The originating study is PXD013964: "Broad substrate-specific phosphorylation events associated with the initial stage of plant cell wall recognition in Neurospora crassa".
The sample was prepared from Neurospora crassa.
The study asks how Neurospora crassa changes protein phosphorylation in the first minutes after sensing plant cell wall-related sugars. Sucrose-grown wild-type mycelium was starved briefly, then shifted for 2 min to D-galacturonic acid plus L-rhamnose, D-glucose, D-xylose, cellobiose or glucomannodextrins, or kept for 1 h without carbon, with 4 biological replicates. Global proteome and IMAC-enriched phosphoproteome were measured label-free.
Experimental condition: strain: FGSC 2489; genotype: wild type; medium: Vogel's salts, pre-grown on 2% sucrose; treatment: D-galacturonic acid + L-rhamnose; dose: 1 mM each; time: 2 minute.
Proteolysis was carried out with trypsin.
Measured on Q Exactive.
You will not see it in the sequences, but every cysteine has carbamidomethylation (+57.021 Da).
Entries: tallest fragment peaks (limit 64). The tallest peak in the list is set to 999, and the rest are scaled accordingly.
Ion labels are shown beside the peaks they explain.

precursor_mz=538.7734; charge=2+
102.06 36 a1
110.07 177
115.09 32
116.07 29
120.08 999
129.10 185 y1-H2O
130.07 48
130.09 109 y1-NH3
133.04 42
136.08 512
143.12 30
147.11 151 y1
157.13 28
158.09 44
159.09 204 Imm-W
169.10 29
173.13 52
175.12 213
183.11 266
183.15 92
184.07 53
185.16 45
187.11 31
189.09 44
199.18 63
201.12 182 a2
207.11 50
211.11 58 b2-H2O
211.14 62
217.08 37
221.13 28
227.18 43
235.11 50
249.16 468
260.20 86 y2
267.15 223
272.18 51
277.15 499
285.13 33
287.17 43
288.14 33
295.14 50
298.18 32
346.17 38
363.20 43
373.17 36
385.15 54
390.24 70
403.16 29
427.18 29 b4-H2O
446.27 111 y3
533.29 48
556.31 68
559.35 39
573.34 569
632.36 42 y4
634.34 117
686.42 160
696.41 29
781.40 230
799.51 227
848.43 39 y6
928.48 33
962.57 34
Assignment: EVDTWWLK
Probability correct: 90%
PTMs: none
Molecular formula: C52H73N11O14
Share of listed intensity explained: 16%
Bond coverage: 5 of 7
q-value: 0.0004
Protein: Ataxin-10 homolog (NCU03964, Q7RZA4)
Residues: 345-352
Organism: Neurospora crassa
Neutral mass: 1075.532 Da